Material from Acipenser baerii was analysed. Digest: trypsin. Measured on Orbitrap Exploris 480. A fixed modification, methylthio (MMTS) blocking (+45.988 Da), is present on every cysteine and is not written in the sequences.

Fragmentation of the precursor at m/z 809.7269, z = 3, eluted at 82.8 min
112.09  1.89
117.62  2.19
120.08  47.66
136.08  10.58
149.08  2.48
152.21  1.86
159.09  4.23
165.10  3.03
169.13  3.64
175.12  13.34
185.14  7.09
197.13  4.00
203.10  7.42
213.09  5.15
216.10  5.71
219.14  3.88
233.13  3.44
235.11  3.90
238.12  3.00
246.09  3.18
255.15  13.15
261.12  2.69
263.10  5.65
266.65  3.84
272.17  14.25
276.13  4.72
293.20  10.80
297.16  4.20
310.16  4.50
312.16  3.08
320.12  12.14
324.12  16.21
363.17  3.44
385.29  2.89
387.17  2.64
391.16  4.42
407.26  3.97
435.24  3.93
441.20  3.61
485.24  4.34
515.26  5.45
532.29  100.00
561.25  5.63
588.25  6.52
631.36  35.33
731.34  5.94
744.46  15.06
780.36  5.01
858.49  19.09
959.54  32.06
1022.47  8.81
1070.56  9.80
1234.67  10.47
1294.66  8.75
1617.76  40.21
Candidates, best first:
1. FDGAMNVDLTEFQTNLVPYPR | 99%
Modified residues: none
Precursor mass error: +0.5 ppm
Observed mass: 2426.159 Da
Order not shown by the fragments: F1-D2, M5-E11, F12-Q13, N15-L16
Fragment matches:
- y4, 532.29
- F immonium, 120.08
- y5, 631.36
- y8, 959.54
- y7, 858.49
- y2, 272.17
- y1, 175.12
- y2-NH3, 255.15
- b3, 320.12
- Y immonium, 136.08
- y10, 1234.67
- y9-NH3, 1070.56
- int(TN), 216.10
- b2, 263.10
- y4-NH3, 515.26
- int(FQ), 276.13
- b4, 391.16
- int(VP), 197.13
- y3, 435.24
- a2, 235.11
- y4++, 266.65
- int(VP-CO), 169.13
- int(PY-CO), 233.13
- a4, 363.17
- int(MN), 246.09
- int(PY), 261.12
- R-NH3 immonium, 112.09